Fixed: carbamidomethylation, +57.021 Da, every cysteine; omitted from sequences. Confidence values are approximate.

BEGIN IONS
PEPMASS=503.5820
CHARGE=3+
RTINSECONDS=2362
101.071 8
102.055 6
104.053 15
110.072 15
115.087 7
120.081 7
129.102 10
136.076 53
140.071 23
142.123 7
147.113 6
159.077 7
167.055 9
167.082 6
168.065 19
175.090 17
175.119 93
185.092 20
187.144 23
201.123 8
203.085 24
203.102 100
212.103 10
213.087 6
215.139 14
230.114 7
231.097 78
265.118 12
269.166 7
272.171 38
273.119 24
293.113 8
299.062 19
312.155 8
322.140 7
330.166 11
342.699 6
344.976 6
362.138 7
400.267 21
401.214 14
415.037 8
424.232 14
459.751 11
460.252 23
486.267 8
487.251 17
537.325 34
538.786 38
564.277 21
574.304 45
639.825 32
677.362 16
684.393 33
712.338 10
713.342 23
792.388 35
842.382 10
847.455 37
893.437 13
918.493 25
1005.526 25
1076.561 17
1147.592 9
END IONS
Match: TEMAASAYFHKPR, probability 0.99
Modified residues: none
Molecular formula: C67H101N19O19S
Precursor mass error: -0.0 ppm
Intensity explained: 65%
Residues whose order the peaks leave open: T1-E2
Peak labels: 102.06 -> imm E | 104.05 -> imm M | 110.07 -> imm H | 120.08 -> imm F | 136.08 -> imm Y | 159.08 -> int. AS | 175.09 -> int. MA-CO | 175.12 -> y1 | 203.09 -> int. MA | 203.10 -> a2 | 212.10 -> int. AAS-H2O | 213.09 -> b2-H2O | 230.11 -> int. AAS | 231.10 -> b2 | 269.17 -> y4(2+) | 272.17 -> y2 | 322.14 -> int. SAY | 342.70 -> y5(2+) | 362.14 -> b3 | 400.27 -> y3 | 424.23 -> y6(2+) | 459.75 -> y7(2+) | 537.33 -> y4 | 538.79 -> y9(2+) | 574.30 -> y10(2+) | 639.83 -> y11(2+) | 684.39 -> y5 | 847.46 -> y6 | 918.49 -> y7 | 1005.53 -> y8 | 1076.56 -> y9 | 1147.59 -> y10

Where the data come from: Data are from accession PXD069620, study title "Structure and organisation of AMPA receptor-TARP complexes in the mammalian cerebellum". The sample analysed here came from Sus scrofa domesticus. The sample: material: cerebellar synaptosome AMPA receptor complexes; treatment: GluA4 nanobody (Nb74) pull-down. The digesting enzyme was trypsin. Spectra from Q Exactive Plus, fragmentation method HCD.